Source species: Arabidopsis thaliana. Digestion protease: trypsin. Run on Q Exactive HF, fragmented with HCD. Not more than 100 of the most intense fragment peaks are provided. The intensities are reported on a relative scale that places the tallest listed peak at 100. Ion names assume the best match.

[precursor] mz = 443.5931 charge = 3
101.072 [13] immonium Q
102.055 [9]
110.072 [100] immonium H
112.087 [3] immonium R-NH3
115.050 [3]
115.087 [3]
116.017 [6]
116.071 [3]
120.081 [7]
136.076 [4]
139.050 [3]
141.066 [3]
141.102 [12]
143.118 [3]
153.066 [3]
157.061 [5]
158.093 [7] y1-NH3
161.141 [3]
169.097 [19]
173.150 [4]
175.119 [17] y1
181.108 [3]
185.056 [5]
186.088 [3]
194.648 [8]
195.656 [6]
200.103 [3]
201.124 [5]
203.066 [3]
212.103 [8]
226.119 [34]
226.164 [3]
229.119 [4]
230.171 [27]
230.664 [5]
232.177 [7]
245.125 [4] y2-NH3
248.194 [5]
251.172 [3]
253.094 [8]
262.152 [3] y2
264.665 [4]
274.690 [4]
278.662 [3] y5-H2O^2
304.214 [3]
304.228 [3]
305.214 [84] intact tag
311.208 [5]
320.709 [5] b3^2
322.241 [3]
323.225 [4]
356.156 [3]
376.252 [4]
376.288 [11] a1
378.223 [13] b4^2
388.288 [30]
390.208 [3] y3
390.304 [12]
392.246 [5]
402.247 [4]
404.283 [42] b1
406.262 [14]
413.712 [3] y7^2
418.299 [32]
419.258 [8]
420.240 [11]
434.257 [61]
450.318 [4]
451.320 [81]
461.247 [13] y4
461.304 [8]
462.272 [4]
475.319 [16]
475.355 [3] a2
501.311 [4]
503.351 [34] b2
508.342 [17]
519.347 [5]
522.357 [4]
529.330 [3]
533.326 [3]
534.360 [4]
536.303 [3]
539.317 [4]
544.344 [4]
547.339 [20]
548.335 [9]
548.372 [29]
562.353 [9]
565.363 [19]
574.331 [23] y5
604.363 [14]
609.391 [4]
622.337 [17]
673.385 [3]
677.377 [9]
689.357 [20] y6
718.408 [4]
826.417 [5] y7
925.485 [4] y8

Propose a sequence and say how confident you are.
(+304.21)-VVHDLAQSR 99%

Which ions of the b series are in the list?
b1, b2, b3 and b4.

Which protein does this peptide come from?
Protein TIC110, chloroplastic (TIC110, Q8LPR9), residues 906 to 914; the same sequence is also encoded elsewhere (other genes: 3).